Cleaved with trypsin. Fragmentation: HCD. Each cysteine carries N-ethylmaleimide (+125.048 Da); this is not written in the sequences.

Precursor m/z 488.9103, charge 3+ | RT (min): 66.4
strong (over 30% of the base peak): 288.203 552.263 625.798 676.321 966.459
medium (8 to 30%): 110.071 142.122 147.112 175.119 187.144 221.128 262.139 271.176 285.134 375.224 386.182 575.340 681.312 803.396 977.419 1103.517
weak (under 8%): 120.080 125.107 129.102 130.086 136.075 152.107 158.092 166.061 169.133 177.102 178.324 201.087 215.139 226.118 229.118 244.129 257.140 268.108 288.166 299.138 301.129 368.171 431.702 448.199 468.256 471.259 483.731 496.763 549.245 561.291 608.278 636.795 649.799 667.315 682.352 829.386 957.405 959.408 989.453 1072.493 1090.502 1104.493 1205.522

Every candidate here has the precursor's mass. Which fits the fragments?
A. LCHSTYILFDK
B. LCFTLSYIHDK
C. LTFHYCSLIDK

C.

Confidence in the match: very high
Peak labels: 147.11 [y1+], 262.14 [y2+], 375.22 [y3+], 575.34 [y5+], 803.40 [y6+], 966.46 [y7+], 483.73 [y7++], 1103.52 [y8+], 552.26 [y8++], 625.80 [y9++], 676.32 [y10++], 215.14 [b2+], 977.42 [b7+], 1090.50 [b8+], 129.10 [y1-H2O+], 130.09 [y1-NH3+], 244.13 [y2-H2O+], 667.32 [y10-H2O++], 959.41 [b7-H2O+], 1072.49 [b8-H2O+], 187.14 [a2+], 229.12 [internal-ID], 257.14 [internal-FH-CO], 285.13 [internal-FH], 301.13 [internal-HY], 368.17 [internal-TFH-H2O], 386.18 [internal-TFH], 448.20 [internal-FHY], 549.25 [internal-TFHY], 110.07 [imm H], 120.08 [imm F], 136.08 [imm Y]